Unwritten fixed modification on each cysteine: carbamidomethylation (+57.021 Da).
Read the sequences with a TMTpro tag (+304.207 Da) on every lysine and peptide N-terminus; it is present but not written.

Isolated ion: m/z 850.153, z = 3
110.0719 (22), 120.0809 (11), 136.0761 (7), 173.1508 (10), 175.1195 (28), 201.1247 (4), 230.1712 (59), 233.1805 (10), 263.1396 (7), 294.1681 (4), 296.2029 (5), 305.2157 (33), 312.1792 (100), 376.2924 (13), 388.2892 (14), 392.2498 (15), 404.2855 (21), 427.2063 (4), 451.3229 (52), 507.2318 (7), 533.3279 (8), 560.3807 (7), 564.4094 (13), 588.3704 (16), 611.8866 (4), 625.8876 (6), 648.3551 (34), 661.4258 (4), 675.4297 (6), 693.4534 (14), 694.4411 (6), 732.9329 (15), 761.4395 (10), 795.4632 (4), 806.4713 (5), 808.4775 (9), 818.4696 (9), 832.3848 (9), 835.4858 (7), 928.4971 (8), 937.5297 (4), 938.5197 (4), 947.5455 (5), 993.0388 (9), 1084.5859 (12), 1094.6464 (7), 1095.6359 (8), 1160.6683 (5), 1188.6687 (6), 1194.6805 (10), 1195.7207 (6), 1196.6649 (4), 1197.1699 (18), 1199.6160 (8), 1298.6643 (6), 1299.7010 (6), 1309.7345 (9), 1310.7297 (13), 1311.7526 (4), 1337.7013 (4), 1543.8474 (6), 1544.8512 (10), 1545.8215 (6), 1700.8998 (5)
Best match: VEDLGKVDFEDEIK
Chance of being right: 0.99
Mods: only the fixed ones
Theoretical neutral mass: 2547.4254 Da
Matched intensity: 39%
Cleavages seen: 13 of 13
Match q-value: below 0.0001
Protein: WD repeat-containing protein 48 (Wdr48, Q8BH57)
Precursor neutral mass: 2547.437 Da
Order not shown by the fragments: none
Fragment ions:
110.0719 22 none
120.0809 11 F immonium
136.0761 7 none
173.1508 10 none
175.1195 28 none
201.1247 4 none
230.1712 59 none
233.1805 10 none
263.1396 7 none
294.1681 4 none
296.2029 5 none
305.2157 33 intact tag
312.1792 100 none
376.2924 13 a1
388.2892 14 none
392.2498 15 none
404.2855 21 b1
427.2063 4 none
451.3229 52 y1
507.2318 7 none
533.3279 8 b2
560.3807 7 none
564.4094 13 y2
588.3704 16 none
611.8866 4 none
625.8876 6 b6^2
648.3551 34 b3
661.4258 4 none
675.4297 6 b7^2
693.4534 14 y3
694.4411 6 none
732.9329 15 b8^2
761.4395 10 b4
795.4632 4 none
806.4713 5 b9^2
808.4775 9 y4
818.4696 9 b5
832.3848 9 none
835.4858 7 none
928.4971 8 b11^2
937.5297 4 y5
938.5197 4 none
947.5455 5 none
993.0388 9 b12^2
1084.5859 12 y6
1094.6464 7 none
1095.6359 8 none
1160.6683 5 none
1188.6687 6 none
1194.6805 10 none
1195.7207 6 none
1196.6649 4 none
1197.1699 18 none
1199.6160 8 y7
1298.6643 6 y8
1299.7010 6 none
1309.7345 9 none
1310.7297 13 none
1311.7526 4 none
1337.7013 4 none
1543.8474 6 none
1544.8512 10 none
1545.8215 6 none
1700.8998 5 none

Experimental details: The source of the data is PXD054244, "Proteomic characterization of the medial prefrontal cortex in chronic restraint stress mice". The biological material was derived from Mus musculus. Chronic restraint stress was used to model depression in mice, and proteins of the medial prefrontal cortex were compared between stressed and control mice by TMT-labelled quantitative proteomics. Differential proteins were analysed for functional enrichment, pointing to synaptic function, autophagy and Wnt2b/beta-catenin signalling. Sample details: material: medial prefrontal cortex. Cleavage enzyme: trypsin. The mass spectrometer was Orbitrap Fusion Lumos.